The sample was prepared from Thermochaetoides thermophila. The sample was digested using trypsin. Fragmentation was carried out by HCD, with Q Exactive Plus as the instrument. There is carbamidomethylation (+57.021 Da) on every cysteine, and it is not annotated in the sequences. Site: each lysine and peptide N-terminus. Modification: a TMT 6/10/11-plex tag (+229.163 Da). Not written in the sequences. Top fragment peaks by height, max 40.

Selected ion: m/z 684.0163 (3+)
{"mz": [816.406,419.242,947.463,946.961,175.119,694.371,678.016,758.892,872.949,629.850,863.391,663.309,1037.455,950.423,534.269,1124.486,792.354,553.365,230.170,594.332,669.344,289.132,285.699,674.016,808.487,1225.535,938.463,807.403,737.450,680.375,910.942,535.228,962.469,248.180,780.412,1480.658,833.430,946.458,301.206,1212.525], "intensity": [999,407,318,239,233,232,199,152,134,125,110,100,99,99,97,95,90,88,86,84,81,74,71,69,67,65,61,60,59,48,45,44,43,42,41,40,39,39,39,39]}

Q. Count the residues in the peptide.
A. Length: 17 residues.

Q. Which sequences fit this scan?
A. AIRPSATSSSAEEDLMR
Confidence: 0.99

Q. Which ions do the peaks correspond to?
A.
y(1) 175.119
tag ion 230.170
b(3)++ 285.699
y(2)-NH3 289.132
b(1) 301.206
y(3) 419.242
y(4) 534.269
b(3)-NH3 553.365
b(10)++ 594.332
b(11)++ 629.850
y(5) 663.309
parent-H2O+++ 678.016
b(12)++ 694.371
b(5)-NH3 737.450
b(13)++ 758.892
y(6) 792.354
b(14)-H2O++ 807.403
b(6)-NH3 808.487
b(14)++ 816.406
y(7) 863.391
b(15)++ 872.949
b(16)++ 938.463
y(8) 950.423
y(9) 1037.455
y(10) 1124.486
y(11) 1225.535
y(14) 1480.658

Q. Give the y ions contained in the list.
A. y1, y3, y4, y5, y6, y7, y8, y9, y10, y11 and y14.

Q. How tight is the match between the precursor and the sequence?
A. Calculated m/z 684.0194 implies an error of -4.5 ppm.